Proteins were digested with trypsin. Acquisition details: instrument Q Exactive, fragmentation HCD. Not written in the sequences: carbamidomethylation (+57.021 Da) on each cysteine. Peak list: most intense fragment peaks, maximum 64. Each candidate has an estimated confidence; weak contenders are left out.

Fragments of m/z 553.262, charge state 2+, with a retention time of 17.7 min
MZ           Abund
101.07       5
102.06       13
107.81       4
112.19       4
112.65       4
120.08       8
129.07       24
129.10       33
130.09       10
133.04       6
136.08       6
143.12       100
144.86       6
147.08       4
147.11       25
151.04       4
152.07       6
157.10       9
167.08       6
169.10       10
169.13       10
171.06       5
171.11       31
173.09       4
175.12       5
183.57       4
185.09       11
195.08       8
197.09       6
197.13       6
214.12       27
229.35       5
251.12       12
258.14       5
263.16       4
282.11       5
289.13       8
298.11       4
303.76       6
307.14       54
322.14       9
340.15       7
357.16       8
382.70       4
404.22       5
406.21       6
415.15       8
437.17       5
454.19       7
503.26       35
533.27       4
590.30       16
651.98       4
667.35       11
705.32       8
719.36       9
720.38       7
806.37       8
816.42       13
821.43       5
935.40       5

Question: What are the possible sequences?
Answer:
#1 AVETDSPVCK (confidence 0.99)

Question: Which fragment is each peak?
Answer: 143.12 -> a2 | 307.14 -> y2 | 503.26 -> y4 | 129.10 -> y1-H2O | 171.11 -> b2 | 147.11 -> y1 | 590.30 -> y5 | 102.06 -> immonium E | 185.09 -> int(SP) | 130.09 -> y1-NH3 | 169.13 -> int(PV-CO) | 157.10 -> int(SP-CO) | 357.16 -> int(PVC) | 289.13 -> y2-H2O | 705.32 -> y6 | 806.37 -> y7 | 406.21 -> y3 | 167.08 -> int(SP-H2O) | 197.13 -> int(PV) | 133.04 -> immonium C(cam)

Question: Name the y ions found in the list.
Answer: y1, y2, y3, y4, y5, y6 and y7.